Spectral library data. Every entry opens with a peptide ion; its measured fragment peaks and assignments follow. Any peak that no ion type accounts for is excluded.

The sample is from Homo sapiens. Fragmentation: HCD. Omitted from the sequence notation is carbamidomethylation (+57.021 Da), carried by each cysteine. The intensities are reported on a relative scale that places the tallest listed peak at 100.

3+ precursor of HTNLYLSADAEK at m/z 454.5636
BEGIN PEAKS
1. 110.072(16) "Imm-H"
2. 129.103(5) "y1-H2O"
3. 131.082(5) "int. SA-CO"
4. 136.076(100) "Imm-Y"
5. 147.114(5) "y1"
6. 159.077(5) "int. SA"
7. 187.072(3) "int. AD"
8. 239.115(12) "b2"
9. 258.146(7) "y2-H2O"
10. 274.105(13) "int. SAD"
11. 276.156(6) "y2"
12. 316.116(3) "int. DAE"
13. 345.142(5) "int. SADA"
14. 347.192(17) "y3"
15. 353.159(28) "b3"
16. 438.247(16) "a4"
17. 448.233(7) "b4-H2O"
18. 462.219(15) "y4"
19. 466.243(74) "b4"
20. 533.258(12) "y5"
21. 611.294(7) "b5-H2O"
22. 612.286(5) "b5-NH3"
23. 620.292(58) "y6"
24. 629.309(23) "b5"
25. 733.376(35) "y7"
END PEAKS
Assignment confidence: firm, 99%

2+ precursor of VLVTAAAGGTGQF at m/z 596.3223
BEGIN PEAKS
1. 120.081(68) "Imm-F"
2. 129.066(8) "int. AG"
3. 159.076(8) "int. GT"
4. 166.086(54) "y1"
5. 173.091(6) "int. TA"
6. 173.128(7) "int. VT-CO"
7. 185.164(71) "a2"
8. 186.087(33) "int. GQ"
9. 198.087(7) "int. GGT-H2O"
10. 201.123(11) "int. VT"
11. 213.159(100) "b2"
12. 216.097(7) "int. GGT"
13. 226.118(9) "int. TAA-H2O"
14. 244.129(10) "int. TAA"
15. 254.149(13) "int. VTA-H2O"
16. 269.123(7) "int. TGQ-H2O"
17. 272.159(9) "int. VTA"
18. 276.133(21) "y2-H2O"
19. 277.117(41) "y2-NH3"
20. 287.134(15) "int. TGQ"
21. 294.144(14) "y2"
22. 296.197(7) "int. LVT-H2O"
23. 312.226(12) "b3"
24. 314.207(7) "int. LVT"
25. 315.164(7) "int. TAAA"
26. 334.139(27) "y3-NH3"
27. 343.198(13) "int. VTAA"
28. 344.156(10) "int. GTGQ"
29. 385.243(11) "int. LVTA"
30. 395.264(6) "b4-H2O"
31. 413.276(8) "b4"
32. 435.185(7) "y4-NH3"
33. 466.303(10) "b5-H2O"
34. 484.314(8) "b5"
35. 537.341(12) "b6-H2O"
36. 548.240(7) "y6-H2O"
37. 549.227(8) "y6-NH3"
38. 555.352(14) "b6"
39. 566.255(19) "y6"
40. 608.379(8) "b7-H2O"
41. 620.264(6) "y7-NH3"
42. 626.391(8) "b7"
43. 637.292(15) "y7"
44. 708.329(8) "y8"
45. 823.463(6) "b10-H2O"
END PEAKS
Assignment confidence: firm, 99%

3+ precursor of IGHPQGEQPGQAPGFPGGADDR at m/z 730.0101
BEGIN PEAKS
1. 101.072(18) "Imm-Q"
2. 102.056(13) "Imm-E"
3. 110.072(28) "Imm-H"
4. 120.081(37) "Imm-F"
5. 127.087(12) "int. PG-CO"
6. 129.066(7) "int. GA"
7. 155.082(54) "int. PG"
8. 159.077(4) "int. GE-CO"
9. 169.098(4) "int. AP"
10. 175.120(39) "y1"
11. 186.088(9) "int. QG"
12. 187.072(8) "int. GE"
13. 212.103(5) "int. PGG"
14. 226.119(23) "int. PQ"
15. 283.141(52) "int. PQG"
16. 290.146(45) "y2"
17. 302.152(13) "int. PGF"
18. 308.173(17) "b3"
19. 315.131(6) "int. QGE"
20. 344.158(17) "y7(2+)"
21. 354.179(10) "int. PGQA"
22. 398.168(10) "int. PGGAD"
23. 412.182(10) "int. PQGE"
24. 417.692(4) "y8(2+)"
25. 424.210(5) "b8(2+)"
26. 494.726(6) "y10(2+)"
27. 501.243(4) "b10(2+)"
28. 533.286(5) "b5"
29. 540.245(18) "int. PQGEQ"
30. 590.249(19) "y6"
31. 669.295(4) "y7-H2O"
32. 670.276(5) "y7-NH3"
33. 687.307(100) "y7"
34. 719.348(15) "b7"
35. 819.416(6) "a8"
36. 829.395(4) "b8-H2O"
37. 830.379(5) "b8-NH3"
38. 834.375(6) "y8"
39. 847.408(57) "b8"
40. 891.398(18) "y9"
41. 988.452(75) "y10"
42. 1001.484(9) "b10"
43. 1059.493(9) "y11"
44. 1129.537(7) "b11"
45. 1200.576(6) "b12"
END PEAKS
Assignment confidence: firm, 99%

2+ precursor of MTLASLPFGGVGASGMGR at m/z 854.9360
BEGIN PEAKS
1. 120.082(1) "Imm-F"
2. 175.120(3) "y1"
3. 215.086(4) "b2-H2O"
4. 215.140(2) "int. TL"
5. 233.097(3) "b2"
6. 254.151(2) "int. LAS-H2O"
7. 272.161(1) "int. LAS"
8. 286.177(3) "int. TLA"
9. 328.171(7) "b3-H2O"
10. 346.180(5) "b3"
11. 417.219(3) "b4"
12. 458.245(1) "int. PFGGV"
13. 486.238(5) "b5-H2O"
14. 504.251(1) "b5"
15. 507.239(1) "y5"
16. 546.768(5) "y12(2+)"
17. 599.321(5) "b6-H2O"
18. 603.315(3) "y13(2+)"
19. 635.297(6) "y7"
20. 791.390(4) "y9"
21. 848.410(8) "y10"
22. 995.483(5) "y11"
23. 1074.523(3) "y12-H2O"
24. 1075.503(1) "y12-NH3"
25. 1092.533(100) "y12"
26. 1205.619(6) "y13"
27. 1292.646(10) "y14"
28. 1363.695(3) "y15"
END PEAKS
Assignment confidence: firm, 99%